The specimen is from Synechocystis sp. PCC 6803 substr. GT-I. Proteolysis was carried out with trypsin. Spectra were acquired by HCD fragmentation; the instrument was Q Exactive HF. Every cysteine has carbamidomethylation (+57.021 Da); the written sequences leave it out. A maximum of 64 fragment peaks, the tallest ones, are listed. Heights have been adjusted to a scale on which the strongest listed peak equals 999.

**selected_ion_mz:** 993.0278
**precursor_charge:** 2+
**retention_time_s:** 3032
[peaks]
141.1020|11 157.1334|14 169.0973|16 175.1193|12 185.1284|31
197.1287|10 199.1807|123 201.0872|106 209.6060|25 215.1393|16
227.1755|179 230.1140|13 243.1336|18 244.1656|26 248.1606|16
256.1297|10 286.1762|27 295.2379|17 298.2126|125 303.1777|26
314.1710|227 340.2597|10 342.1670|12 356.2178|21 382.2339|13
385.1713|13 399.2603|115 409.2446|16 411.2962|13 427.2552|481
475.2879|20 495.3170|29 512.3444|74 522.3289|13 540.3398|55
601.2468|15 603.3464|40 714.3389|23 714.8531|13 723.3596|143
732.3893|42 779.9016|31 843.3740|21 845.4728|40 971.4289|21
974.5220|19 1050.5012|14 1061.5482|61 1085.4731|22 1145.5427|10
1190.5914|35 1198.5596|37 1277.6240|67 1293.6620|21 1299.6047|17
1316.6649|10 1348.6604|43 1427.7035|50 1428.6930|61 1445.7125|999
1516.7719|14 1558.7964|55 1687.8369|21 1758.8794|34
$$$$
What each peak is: internal-PA-CO at 141.1020; internal-IA-CO at 157.1334; internal-PA at 169.0973; internal-IA at 185.1284; internal-LT-H2O at 197.1287; a2 at 199.1807; internal-AE at 201.0872; internal-LT at 215.1393; b2 at 227.1755; internal-EI at 243.1336; y2 at 248.1606; internal-PAS at 256.1297; b3 at 298.2126; internal-IAE at 314.1710; internal-PASE at 385.1713; a4 at 399.2603; b4-H2O at 409.2446; b4 at 427.2552; y4 at 475.2879; a5 at 512.3444; b5-H2O at 522.3289; b5 at 540.3398; internal-PASESE at 601.2468; y5 at 603.3464; y13-NH3²⁺ at 714.8531; y13²⁺ at 723.3596; y6 at 732.3893; y14²⁺ at 779.9016; y7 at 845.4728; y8 at 974.5220; y9 at 1061.5482; y10 at 1190.5914; y11 at 1277.6240; y12 at 1348.6604; y13-H2O at 1427.7035; y13-NH3 at 1428.6930; y13 at 1445.7125; y14 at 1558.7964; y15 at 1687.8369; y16 at 1758.8794
Potential peptides:
* LIAEIPASESELEQNLTK	almost certain, 99%
Formula: C86H145N21O32
Precursor mass error: +2.3 ppm
Cleavages seen: 14 of 17
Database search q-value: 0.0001
Protein match: Circadian input-output histidine kinase CikA (sll1672, P72791)
Protein positions: 799-816
Protein's organism: Synechocystis sp.
Measured neutral mass: 1984.041 Da
Residues the ladder does not order: N15-L16, T17-K18